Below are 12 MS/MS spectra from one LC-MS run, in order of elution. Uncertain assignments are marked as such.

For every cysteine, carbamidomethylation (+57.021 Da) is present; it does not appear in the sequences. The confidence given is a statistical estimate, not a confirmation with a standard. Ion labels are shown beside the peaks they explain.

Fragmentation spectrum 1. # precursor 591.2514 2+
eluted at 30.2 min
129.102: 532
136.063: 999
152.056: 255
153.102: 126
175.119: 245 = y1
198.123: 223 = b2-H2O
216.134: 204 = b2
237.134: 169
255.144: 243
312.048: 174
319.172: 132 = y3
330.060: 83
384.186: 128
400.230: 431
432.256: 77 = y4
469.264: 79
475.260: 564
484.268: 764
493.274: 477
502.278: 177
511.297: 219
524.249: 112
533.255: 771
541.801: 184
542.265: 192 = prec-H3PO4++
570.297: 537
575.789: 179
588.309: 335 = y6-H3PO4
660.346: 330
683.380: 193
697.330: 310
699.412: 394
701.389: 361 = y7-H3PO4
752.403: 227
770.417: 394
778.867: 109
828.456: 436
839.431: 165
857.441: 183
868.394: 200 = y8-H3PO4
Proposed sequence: KSS(ph)IS(ph)SISGR (prob. 50%) / KSS(ph)ISS(ph)ISGR (prob. 45%)
Same sequence; the site is what is uncertain.

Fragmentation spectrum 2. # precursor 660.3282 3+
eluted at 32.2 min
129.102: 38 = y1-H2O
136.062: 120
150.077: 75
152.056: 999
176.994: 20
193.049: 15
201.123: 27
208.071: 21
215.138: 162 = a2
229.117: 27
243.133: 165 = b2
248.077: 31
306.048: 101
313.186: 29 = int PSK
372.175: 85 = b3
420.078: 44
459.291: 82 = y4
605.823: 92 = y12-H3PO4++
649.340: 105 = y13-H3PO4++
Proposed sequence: IEEVLSPEGSPSKS(ph)PSKK (prob. 45%) / IEEVLSPEGS(ph)PSKSPSKK (prob. 25%) / IEEVLSPEGSPS(ph)KSPSKK (prob. 10%)
Same sequence; the site is what is uncertain.

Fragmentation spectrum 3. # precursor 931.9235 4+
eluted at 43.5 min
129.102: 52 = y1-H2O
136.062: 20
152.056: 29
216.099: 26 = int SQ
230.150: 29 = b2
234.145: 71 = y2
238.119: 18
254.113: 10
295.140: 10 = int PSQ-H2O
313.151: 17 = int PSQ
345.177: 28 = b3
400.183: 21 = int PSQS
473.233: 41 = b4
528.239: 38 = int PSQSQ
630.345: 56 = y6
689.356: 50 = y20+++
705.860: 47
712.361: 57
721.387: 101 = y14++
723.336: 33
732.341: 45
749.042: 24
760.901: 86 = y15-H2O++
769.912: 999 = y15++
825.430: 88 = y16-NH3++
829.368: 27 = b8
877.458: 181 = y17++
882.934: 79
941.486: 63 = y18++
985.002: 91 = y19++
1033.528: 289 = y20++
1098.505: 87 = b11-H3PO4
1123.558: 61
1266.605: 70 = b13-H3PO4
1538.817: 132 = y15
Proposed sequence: TKDQPDGSSLS(ph)PAQS(ph)PSQSQPPAASSLREPGLESK (prob. 65%) / TKDQPDGSS(ph)LSPAQS(ph)PSQSQPPAASSLREPGLESK (prob. 20%)
Same sequence; the site is what is uncertain.

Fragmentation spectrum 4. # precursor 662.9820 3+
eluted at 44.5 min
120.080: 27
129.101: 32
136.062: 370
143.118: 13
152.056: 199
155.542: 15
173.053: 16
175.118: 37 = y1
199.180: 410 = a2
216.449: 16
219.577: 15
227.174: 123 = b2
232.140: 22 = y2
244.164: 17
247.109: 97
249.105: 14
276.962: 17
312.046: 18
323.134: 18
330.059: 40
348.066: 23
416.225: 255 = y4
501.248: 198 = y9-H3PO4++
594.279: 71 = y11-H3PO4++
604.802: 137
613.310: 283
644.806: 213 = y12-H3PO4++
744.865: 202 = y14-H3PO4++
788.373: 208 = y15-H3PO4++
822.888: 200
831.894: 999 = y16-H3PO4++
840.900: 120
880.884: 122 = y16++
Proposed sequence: LLSSSLTADCSLRS(ph)PSGR (prob. 80%) / LLSSSLTADCS(ph)LRSPSGR (prob. 15%)
Same sequence; the site is what is uncertain.

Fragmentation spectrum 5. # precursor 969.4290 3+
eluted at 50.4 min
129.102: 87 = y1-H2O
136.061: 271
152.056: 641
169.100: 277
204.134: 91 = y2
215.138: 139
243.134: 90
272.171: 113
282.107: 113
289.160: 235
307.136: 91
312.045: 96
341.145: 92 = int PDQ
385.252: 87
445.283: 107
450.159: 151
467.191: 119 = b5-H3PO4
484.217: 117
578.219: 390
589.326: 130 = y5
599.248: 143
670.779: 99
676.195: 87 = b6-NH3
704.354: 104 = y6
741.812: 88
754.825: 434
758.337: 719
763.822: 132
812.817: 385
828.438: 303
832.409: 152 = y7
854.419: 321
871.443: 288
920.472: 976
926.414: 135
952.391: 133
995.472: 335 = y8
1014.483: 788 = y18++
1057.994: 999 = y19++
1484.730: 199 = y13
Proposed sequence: QGS(ph)PDQVSPVSEMTSTSLYQDKQEGK (prob. 90%)

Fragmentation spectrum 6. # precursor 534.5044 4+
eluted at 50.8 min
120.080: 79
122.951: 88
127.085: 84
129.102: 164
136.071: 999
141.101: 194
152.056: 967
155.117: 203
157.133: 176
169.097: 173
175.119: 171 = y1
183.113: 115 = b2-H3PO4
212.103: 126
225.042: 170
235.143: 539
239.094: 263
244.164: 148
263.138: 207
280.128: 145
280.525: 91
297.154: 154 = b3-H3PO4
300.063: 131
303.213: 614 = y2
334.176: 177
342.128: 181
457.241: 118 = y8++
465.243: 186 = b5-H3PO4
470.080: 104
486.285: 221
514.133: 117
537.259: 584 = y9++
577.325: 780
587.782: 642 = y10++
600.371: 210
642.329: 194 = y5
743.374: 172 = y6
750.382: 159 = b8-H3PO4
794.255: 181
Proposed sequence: S(ph)LNPALDGLTCGLTSHDKR (prob. 99%)

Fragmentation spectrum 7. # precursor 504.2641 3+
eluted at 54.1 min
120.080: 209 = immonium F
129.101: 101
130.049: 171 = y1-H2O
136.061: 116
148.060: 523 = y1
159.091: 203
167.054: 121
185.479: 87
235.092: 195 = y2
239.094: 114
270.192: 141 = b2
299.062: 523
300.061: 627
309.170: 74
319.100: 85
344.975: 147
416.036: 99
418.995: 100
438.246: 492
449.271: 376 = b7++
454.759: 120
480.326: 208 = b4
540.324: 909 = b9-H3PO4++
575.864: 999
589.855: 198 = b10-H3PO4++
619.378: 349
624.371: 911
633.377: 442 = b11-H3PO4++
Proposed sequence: RLPIFNRIS(ph)VSE (prob. 99%)

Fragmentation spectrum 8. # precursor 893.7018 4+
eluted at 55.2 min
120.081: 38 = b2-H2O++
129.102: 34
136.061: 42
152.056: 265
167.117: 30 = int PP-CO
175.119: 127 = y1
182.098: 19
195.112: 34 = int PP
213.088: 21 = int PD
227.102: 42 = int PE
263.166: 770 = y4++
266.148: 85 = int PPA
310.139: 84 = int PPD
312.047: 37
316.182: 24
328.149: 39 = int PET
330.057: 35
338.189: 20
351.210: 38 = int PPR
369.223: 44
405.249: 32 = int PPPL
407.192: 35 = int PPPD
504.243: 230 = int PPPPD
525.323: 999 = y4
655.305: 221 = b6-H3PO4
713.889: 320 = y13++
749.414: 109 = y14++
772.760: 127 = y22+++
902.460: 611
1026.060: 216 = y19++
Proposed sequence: KQDAET(ph)PPPPDPPAPETLLAPPPLPSTPDPPRR (prob. 60%)

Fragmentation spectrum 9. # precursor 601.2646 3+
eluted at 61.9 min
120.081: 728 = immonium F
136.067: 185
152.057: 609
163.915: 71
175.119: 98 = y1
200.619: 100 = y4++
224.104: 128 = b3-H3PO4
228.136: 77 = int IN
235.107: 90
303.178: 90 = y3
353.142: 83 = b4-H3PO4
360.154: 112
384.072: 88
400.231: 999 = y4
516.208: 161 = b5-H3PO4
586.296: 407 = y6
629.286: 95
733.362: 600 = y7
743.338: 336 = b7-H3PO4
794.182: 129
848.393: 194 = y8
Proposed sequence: S(ph)PGEYINIDFGEPGAR (prob. 99%)

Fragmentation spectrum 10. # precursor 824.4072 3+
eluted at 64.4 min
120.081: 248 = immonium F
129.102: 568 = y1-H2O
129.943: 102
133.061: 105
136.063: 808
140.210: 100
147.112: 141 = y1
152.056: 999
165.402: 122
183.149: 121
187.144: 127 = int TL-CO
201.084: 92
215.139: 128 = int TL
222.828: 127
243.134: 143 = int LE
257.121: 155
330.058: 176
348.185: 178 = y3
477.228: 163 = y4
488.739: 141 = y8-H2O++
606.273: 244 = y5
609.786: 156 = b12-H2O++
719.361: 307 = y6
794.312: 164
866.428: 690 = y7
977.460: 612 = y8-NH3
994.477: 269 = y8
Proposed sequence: IKTGS(ph)PGSEVVTLQQFLEESNK (prob. 55%) / IKTGSPGSEVVT(ph)LQQFLEESNK (prob. 15%) / IKTGSPGS(ph)EVVTLQQFLEESNK (prob. 10%) / IKT(ph)GSPGSEVVTLQQFLEESNK (prob. 5%)
Same sequence; the site is what is uncertain.

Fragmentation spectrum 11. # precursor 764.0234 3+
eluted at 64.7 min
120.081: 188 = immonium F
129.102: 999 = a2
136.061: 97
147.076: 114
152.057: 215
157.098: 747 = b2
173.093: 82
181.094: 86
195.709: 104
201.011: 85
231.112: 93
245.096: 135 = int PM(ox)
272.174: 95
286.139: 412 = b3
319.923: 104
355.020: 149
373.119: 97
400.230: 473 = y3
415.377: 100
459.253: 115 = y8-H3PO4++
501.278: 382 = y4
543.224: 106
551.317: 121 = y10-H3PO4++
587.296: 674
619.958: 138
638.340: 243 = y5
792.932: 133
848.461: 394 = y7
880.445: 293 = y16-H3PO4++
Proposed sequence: GVEFPM(ox)ADLDALS(ph)PIHTPQR (prob. 90%)

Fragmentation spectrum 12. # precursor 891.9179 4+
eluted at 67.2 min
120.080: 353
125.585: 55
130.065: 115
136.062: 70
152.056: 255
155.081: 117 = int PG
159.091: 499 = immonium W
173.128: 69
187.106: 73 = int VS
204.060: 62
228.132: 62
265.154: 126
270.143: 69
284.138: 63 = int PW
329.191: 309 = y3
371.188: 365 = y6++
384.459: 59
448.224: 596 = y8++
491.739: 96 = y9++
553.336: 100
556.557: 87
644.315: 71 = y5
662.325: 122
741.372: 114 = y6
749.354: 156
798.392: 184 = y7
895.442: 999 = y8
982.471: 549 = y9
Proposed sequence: ESLPTS(ph)PPWTPGASRPPSSLDGWVSPGPWEPGR (prob. 20%) / ESLPTSPPWT(ph)PGASRPPSSLDGWVSPGPWEPGR (prob. 15%) / ES(ph)LPTSPPWTPGASRPPSSLDGWVSPGPWEPGR (prob. 5%) / ESLPT(ph)SPPWTPGASRPPSSLDGWVSPGPWEPGR (prob. 5%)
Same sequence; the site is what is uncertain.

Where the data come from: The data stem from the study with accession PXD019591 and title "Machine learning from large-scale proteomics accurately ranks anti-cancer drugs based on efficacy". The sample originates from Homo sapiens. Proteins were subjected to digestion with trypsin. Instrument: Q Exactive Plus.